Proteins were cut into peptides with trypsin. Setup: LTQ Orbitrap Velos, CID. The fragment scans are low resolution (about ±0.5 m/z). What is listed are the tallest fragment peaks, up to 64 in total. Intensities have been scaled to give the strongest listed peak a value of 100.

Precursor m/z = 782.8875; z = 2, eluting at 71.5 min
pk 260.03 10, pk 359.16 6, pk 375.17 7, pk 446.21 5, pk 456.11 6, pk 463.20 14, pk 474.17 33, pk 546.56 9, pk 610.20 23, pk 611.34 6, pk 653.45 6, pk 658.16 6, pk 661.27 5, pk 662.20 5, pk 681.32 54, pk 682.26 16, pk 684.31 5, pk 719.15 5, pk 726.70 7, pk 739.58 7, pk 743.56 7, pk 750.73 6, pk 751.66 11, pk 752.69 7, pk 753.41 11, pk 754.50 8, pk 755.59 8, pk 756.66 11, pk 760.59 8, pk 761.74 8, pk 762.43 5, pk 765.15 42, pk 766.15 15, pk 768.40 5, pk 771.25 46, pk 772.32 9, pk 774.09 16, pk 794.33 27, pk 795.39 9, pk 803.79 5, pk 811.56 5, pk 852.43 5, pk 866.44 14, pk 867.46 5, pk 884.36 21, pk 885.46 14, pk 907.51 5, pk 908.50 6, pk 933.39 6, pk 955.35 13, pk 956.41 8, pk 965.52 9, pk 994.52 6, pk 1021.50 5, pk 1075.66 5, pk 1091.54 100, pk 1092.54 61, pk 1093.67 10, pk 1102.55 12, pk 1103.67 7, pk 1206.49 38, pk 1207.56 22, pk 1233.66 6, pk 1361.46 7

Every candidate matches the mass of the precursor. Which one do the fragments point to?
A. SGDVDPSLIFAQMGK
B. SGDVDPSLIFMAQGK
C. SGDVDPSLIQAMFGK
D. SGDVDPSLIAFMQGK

Candidate D, SGDVDPSLIAFMQGK.

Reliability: high
Ions assigned:
| m/z | ion |
|---|---|
| 260.03 | b3 |
| 359.16 | b4 |
| 456.11 | b5-H2O |
| 463.20 | y4 |
| 474.17 | b5 |
| 546.56 | y10^2 |
| 610.20 | y5 |
| 611.34 | y5 13C |
| 653.45 | y12^2 |
| 658.16 | b7 |
| 681.32 | y6 |
| 682.26 | y6 13C |
| 753.41 | b8-H2O |
| 771.25 | b8 |
| 772.32 | b8 13C |
| 774.09 | precursor-H2O^2 |
| 794.33 | y7 |
| 795.39 | y7 13C |
| 866.44 | b9-H2O |
| 867.46 | b9-H2O 13C |
| 884.36 | b9 |
| 885.46 | b9 13C |
| 907.51 | y8 |
| 955.35 | b10 |
| 956.41 | b10 13C |
| 994.52 | y9 |
| 1091.54 | y10 |
| 1092.54 | y10 13C |
| 1102.55 | b11 |
| 1103.67 | b11 13C |
| 1206.49 | y11 |
| 1207.56 | y11 13C |
| 1233.66 | b12 |
| 1361.46 | b13 |